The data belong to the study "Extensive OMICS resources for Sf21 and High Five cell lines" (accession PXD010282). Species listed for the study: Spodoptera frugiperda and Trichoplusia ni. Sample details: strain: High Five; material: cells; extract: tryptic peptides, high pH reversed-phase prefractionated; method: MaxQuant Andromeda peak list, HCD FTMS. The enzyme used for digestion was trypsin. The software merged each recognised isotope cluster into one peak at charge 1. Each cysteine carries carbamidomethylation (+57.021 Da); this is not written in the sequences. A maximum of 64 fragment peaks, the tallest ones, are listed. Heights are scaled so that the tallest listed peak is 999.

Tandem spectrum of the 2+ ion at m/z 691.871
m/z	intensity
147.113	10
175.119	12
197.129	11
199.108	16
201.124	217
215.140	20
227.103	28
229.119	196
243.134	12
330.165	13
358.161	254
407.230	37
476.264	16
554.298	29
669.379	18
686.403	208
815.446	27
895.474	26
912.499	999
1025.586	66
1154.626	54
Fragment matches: 175.119 -> y1+ | 199.108 -> int(PE-CO) | 201.124 -> a2+ | 215.140 -> int(IE-CO) | 227.103 -> int(PE) | 229.119 -> b2+ | 243.134 -> int(IE) | 330.165 -> a3+ | 358.161 -> b3+ | 476.264 -> y4+ | 669.379 -> y6-NH3+ | 686.403 -> y6+ | 815.446 -> y7+ | 895.474 -> y8-NH3+ | 912.499 -> y8+ | 1025.586 -> y9+ | 1154.626 -> y10+
Rank 1: DIEIPEPIGMLR, probability 0.99
Chemical formula: C61H103N15O19S
Matched intensity: 96%
Bonds covered: 7 of 11
Source protein: Protein anon-37Cs-like isoform X1 (LOC113508941, A0A7E5X3Y2)
Location: 396-407
Organism: Trichoplusia ni
Neutral mass: 1381.727 Da